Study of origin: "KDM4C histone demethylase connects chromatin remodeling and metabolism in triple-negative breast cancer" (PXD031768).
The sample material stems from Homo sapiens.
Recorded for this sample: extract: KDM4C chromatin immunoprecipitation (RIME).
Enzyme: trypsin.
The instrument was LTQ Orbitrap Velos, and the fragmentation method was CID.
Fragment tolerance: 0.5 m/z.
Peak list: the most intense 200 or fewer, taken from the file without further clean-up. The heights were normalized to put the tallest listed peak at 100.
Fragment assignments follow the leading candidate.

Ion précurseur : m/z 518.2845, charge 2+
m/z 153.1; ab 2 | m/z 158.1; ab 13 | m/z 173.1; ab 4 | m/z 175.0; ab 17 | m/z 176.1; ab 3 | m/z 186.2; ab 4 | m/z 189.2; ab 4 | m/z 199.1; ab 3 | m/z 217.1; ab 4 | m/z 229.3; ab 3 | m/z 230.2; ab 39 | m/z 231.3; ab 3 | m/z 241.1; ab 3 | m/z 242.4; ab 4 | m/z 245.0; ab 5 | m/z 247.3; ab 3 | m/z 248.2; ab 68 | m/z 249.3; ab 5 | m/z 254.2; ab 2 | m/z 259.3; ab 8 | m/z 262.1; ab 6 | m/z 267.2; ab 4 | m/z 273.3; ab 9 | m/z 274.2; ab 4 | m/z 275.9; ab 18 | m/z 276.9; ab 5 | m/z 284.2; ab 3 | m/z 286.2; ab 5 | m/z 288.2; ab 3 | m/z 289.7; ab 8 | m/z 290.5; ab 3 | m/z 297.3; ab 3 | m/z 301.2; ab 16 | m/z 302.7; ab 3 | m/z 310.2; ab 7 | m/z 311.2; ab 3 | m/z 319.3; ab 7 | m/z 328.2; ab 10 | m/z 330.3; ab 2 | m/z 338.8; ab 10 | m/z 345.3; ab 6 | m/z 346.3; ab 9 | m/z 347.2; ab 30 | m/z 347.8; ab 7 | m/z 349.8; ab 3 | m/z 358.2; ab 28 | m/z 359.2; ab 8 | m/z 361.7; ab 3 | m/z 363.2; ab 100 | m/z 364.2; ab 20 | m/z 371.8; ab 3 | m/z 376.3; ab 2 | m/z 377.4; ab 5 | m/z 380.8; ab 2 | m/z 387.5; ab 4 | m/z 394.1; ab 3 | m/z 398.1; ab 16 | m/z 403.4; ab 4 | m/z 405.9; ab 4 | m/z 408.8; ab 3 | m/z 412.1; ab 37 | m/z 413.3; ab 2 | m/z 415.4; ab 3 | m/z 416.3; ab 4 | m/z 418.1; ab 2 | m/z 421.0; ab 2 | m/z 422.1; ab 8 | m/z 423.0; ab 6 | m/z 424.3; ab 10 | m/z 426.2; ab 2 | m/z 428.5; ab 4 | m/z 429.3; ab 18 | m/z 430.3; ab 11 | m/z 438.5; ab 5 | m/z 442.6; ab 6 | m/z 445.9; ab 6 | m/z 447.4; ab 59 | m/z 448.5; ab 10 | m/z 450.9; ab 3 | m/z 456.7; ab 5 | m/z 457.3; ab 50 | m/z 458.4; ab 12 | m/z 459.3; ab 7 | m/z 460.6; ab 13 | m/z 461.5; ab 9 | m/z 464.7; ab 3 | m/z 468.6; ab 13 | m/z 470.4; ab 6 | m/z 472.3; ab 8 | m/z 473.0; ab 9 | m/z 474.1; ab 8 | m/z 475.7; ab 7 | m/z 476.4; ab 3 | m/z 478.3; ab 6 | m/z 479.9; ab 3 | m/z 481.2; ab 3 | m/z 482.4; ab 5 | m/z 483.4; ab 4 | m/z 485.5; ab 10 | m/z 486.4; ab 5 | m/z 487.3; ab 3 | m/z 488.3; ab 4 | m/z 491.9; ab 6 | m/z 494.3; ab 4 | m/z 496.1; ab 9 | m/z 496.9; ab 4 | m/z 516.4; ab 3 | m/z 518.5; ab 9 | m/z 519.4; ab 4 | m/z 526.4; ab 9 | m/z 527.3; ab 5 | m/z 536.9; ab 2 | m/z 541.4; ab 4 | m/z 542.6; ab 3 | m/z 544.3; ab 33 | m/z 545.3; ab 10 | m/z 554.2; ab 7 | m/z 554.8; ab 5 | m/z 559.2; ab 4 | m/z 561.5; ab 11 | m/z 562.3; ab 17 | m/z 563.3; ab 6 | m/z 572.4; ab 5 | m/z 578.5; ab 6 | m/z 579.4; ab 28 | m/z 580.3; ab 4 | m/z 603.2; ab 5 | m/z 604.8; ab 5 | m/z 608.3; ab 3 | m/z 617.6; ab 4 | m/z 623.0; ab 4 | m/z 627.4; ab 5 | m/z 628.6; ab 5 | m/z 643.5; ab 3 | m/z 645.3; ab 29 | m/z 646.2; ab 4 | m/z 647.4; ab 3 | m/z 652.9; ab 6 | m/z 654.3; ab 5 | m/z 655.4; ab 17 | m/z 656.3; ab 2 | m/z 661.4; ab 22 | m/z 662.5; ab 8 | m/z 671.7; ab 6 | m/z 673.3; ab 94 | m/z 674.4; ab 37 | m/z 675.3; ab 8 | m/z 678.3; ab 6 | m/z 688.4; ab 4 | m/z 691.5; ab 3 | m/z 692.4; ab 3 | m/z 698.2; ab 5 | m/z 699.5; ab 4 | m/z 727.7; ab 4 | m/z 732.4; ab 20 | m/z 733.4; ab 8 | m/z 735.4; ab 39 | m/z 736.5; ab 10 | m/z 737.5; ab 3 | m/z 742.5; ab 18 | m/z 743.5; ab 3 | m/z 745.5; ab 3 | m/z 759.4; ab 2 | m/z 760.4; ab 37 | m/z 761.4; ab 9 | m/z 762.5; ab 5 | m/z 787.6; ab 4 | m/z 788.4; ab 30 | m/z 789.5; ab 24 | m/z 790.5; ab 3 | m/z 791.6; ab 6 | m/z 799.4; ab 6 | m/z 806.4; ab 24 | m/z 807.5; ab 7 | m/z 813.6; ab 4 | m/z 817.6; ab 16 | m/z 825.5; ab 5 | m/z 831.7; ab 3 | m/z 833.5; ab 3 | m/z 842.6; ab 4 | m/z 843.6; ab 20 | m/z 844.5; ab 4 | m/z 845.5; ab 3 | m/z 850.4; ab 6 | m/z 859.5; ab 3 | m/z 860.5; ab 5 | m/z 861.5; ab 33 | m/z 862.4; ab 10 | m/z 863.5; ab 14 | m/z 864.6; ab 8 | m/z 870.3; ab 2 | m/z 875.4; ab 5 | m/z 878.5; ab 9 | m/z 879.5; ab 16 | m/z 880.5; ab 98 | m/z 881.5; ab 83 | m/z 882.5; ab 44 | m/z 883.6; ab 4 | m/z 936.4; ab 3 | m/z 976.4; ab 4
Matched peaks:
  175.0 y1+ +R
  363.2 y3+ +ST
  579.4 y5+ +DT
  678.3 y6+ +V
  358.2 b1+ +[TMT6plex]-Q
  457.3 b2+ +V
  572.4 b3+ +D
  673.3 b4+ +T
  760.4 b5+ +S
  861.5 b6+ +T
  158.1 y1-NH3+
  661.4 y6-NH3+
  655.4 b4-H2O+
  742.5 b5-H2O+
  843.6 b6-H2O+
  429.3 a2+
  544.3 a3+
  359.2 b1+ M+1
  364.2 y3+ M+1
  458.4 b2+ M+1
  580.3 y5+ M+1
  662.5 y6-NH3+ M+1
  674.4 b4+ M+1
  761.4 b5+ M+1
  844.5 b6-H2O+ M+1
  862.4 b6+ M+1
Sequence: [TMT6plex]-QVDTSTR
Confidence: good
PTMs: a TMT 6/10/11-plex tag on the N-terminus
Formula: C39[13C]4H75N12[15N]O16
Mass error: -1.4 ppm
Matched intensity: 30%
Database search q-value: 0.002
Protein: Keratin, type II cytoskeletal 1 (KRT1, P04264)
Protein's organism: Homo sapiens
Neutral mass: 1034.554 Da